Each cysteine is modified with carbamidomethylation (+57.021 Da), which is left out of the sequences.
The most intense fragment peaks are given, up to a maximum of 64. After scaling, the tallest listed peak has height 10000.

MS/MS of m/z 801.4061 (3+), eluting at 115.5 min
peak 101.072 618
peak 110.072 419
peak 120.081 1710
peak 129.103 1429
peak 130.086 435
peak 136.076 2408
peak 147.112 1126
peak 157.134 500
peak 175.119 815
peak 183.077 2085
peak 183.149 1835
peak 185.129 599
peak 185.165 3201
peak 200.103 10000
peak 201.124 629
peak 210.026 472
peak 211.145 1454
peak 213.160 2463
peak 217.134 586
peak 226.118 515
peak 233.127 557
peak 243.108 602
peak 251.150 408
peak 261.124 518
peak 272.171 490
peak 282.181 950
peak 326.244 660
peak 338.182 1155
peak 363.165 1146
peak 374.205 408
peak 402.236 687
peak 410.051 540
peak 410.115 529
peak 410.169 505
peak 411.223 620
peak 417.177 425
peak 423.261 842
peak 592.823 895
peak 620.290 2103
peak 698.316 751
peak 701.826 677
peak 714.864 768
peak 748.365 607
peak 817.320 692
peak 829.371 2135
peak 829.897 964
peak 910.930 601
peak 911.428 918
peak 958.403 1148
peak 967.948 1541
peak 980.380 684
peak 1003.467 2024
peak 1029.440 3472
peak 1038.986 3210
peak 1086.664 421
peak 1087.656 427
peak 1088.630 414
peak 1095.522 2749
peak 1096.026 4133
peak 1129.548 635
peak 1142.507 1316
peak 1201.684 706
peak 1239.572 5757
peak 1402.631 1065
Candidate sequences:
  VILAANYGGDEDRYATLLEYR [strong]
Chemical formula: C107H164N28O35
Mass error: +2.1 ppm
Share of listed intensity explained: 32%
Bond coverage: 9 of 20
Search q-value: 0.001
Observed mass: 2401.196 Da
Residues whose order the peaks leave open: V1-I2, Y7-D10, E11-D12, R13-E19
Ion assignments: y1 at 175.119; y2 at 338.182; y9 2+ at 592.823; y11 2+ at 714.864; y15 2+ at 910.930; y16 2+ at 967.948; y17 2+ at 1003.467; y18 2+ at 1038.986; y19 2+ at 1095.522; b2 at 213.160; b3 at 326.244; a2 at 185.165; imm Y at 136.076; y15 2+ M+1 at 911.428; y19 2+ M+1 at 1096.026

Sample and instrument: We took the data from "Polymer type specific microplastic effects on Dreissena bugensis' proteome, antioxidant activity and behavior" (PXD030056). Sample species: Dreissena rostriformis bugensis. Experimental condition: material: digestive gland. The protease used was trypsin. The spectra were recorded on Q Exactive HF-X.